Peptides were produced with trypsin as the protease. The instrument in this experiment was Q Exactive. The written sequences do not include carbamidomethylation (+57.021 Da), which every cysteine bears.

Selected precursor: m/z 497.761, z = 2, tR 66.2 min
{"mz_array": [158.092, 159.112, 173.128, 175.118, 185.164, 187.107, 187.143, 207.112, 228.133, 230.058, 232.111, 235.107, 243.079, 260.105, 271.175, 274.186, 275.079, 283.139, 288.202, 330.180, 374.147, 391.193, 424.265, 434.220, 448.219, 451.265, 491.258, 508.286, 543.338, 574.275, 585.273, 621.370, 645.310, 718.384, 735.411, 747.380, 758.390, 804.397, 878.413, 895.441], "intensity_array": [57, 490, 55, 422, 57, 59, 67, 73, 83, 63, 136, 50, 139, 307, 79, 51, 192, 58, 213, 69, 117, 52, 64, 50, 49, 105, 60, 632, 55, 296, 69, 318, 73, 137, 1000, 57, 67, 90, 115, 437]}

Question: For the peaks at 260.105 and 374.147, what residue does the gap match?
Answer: Difference 114.042, in line with asparagine (N) (residue mass 114.043).

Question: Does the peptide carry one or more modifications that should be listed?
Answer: None.

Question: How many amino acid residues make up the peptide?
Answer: A total of 8 residues.

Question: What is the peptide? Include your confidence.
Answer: VCNLGYLR
Probability: 99%

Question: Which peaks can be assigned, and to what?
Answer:
* 158.092 = y1-NH3
* 175.118 = y1
* 228.133 = int(NL)
* 232.111 = a2
* 260.105 = b2
* 271.175 = y2-NH3
* 275.079 = int(CN)
* 288.202 = y2
* 374.147 = b3
* 448.219 = int(NLGY)
* 451.265 = y3
* 491.258 = y4-NH3
* 508.286 = y4
* 621.370 = y5
* 718.384 = y6-NH3
* 735.411 = y6
* 878.413 = y7-NH3
* 895.441 = y7